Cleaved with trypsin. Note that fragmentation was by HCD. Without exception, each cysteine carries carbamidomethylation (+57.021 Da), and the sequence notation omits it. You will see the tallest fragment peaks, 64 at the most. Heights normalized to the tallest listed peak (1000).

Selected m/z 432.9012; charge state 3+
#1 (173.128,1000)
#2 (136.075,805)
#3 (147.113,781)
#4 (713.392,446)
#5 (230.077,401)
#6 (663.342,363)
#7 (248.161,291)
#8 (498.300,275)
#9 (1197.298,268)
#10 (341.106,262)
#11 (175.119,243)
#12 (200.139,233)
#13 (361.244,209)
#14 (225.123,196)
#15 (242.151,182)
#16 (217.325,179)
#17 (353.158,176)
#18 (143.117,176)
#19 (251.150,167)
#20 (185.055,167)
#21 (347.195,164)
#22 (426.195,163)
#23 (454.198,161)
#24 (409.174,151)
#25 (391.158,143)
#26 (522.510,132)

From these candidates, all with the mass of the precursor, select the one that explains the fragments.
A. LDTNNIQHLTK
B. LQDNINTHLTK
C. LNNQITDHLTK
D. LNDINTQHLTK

Option: B; peptide: LQDNINTHLTK. Number of matched b and y ions: 4 for A, 6 for B, 4 for C and 4 for D.

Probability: 99%
Matched peaks:
147.113 → y1
225.123 → b2-NH3
242.151 → b2
248.161 → y2
353.158 → internal-NTH
361.244 → y3
454.198 → b4-NH3
498.300 → y4
713.392 → y6